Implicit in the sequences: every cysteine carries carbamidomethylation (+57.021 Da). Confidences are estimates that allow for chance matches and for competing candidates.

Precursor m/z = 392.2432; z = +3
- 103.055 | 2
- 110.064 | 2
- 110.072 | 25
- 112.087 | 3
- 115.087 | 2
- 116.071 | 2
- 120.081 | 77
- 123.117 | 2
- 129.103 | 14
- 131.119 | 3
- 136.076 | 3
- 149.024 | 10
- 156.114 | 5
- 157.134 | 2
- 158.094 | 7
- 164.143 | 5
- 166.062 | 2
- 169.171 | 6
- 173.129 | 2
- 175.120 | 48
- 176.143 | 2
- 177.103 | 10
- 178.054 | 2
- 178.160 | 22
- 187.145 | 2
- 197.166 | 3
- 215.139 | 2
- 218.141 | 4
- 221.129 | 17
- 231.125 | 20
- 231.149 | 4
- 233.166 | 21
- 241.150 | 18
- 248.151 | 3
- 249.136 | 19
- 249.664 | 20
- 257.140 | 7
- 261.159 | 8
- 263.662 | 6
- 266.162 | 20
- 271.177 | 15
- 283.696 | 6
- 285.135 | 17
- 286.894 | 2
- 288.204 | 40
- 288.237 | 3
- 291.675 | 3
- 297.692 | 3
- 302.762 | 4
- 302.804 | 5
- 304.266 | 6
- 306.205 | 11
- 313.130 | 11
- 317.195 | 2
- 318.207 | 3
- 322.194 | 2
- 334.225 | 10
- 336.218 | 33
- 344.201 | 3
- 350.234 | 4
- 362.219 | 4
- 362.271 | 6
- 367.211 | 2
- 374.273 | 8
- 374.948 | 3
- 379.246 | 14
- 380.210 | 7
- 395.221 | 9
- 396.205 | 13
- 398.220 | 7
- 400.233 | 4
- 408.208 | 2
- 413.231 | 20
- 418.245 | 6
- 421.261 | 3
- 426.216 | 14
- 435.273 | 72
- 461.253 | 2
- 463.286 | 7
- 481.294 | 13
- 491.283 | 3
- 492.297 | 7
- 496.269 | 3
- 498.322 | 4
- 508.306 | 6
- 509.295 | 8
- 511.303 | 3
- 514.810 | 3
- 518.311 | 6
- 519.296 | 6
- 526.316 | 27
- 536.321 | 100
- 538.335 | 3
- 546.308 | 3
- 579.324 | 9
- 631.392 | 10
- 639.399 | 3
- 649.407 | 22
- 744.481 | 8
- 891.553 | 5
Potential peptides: {"KHFLLTFIR": "near certain"}
Molecular formula: C58H91N15O11
Calculated monoisotopic mass: 1173.7022 Da
Precursor error: +4.7 ppm
Share of listed intensity explained: 62%
Backbone bonds with an ion: 7 of 8
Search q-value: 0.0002
Precursor neutral mass: 1173.708 Da
Matched peaks: 536.321 = y4, 120.081 = imm(F), 435.273 = y3, 175.120 = y1, 288.204 = y2, 526.316 = b4, 110.072 = imm(H), 649.407 = y5, 233.166 = FL-CO internal, 266.162 = b2, 413.231 = b3, 249.136 = b2-NH3, 285.135 = HF internal, 271.177 = y2-NH3, 396.205 = b3-NH3, 631.392 = y5-H2O, 395.221 = b3-H2O, 261.159 = FL internal, 744.481 = y6-H2O, 492.297 = b8-NH3^2, 398.220 = HFL internal, 158.094 = y1-NH3, 257.140 = HF-CO internal, 508.306 = b4-H2O, 263.662 = b4^2, 418.245 = y3-NH3, 518.311 = y4-H2O, 519.296 = y4-NH3, 891.553 = y7-H2O, 362.219 = b6-NH3^2, 218.141 = y3^2, 498.322 = a4, 511.303 = HFLL internal, 112.087 = imm(R-NH3), 248.151 = b2-H2O, 639.399 = b5, 514.810 = y8-H2O^2, 187.145 = LT-CO internal, 215.139 = LT internal

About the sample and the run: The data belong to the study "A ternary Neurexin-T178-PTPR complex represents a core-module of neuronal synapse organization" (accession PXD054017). The study's record names Mus musculus and Rattus norvegicus. Peptides were generated by digestion with trypsin. Fragmentation mode: HCD.